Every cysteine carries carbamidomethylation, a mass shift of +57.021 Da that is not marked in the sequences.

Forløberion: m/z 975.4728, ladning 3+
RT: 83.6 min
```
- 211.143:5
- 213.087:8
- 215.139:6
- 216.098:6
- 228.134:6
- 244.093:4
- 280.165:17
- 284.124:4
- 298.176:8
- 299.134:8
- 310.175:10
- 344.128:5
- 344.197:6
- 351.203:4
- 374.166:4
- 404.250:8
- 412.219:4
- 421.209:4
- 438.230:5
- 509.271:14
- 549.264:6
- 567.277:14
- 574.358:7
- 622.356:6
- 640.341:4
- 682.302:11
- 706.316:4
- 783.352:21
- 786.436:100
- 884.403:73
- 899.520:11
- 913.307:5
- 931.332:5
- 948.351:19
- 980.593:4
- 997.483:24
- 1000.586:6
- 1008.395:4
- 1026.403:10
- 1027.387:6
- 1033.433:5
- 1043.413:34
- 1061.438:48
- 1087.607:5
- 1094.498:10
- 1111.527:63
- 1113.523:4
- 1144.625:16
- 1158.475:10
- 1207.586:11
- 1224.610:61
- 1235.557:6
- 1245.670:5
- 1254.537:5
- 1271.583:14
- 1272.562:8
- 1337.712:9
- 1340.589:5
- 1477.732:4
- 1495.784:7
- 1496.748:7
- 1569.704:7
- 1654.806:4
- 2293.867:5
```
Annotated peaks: 211.143 = int(LP); 215.139 = int(TI); 216.098 = int(NT); 228.134 = int(LN); 280.165 = int(PIS-H2O); 298.176 = int(PIS); 310.175 = y2; 374.166 = b4; 421.209 = y3-NH3; 438.230 = y3; 549.264 = y4-H2O; 567.277 = y4; 682.302 = y5; 783.352 = y6; 884.403 = y7; 931.332 = b9-NH3; 948.351 = b9; 997.483 = y8; 1043.413 = b10-H2O; 1061.438 = b10; 1094.498 = y9-NH3; 1111.527 = y9; 1158.475 = b11; 1207.586 = y10-NH3; 1224.610 = y10; 1254.537 = b12-NH3; 1271.583 = b12; 1337.712 = y11; 1340.589 = b13-H2O; 1477.732 = y13-H2O; 1495.784 = y13; 1569.704 = b16-H2O
Sequence: TGNTTNDEDLPISAGTILNITTDEQYK (prob. 99%)
Calculated mass: 2923.3935 Da
Matched intensity: 64%
Bonds covered: 16 of 26
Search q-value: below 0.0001
From protein: Pyruvate kinase (SMACR_04927, A0A8S8ZME6)
Protein positions: 105-131
Species: Sordaria macrospora
Observed mass: 2923.397 Da

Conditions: The sample derives from Sordaria macrospora. Conditions of this sample: strain: R19027 (wild type); genotype: wild type; genome: PRJNA391581; material: mycelium; time: 7 days; medium: BMM liquid medium; method: trypsin digestion, pH 8. The digesting enzyme was trypsin.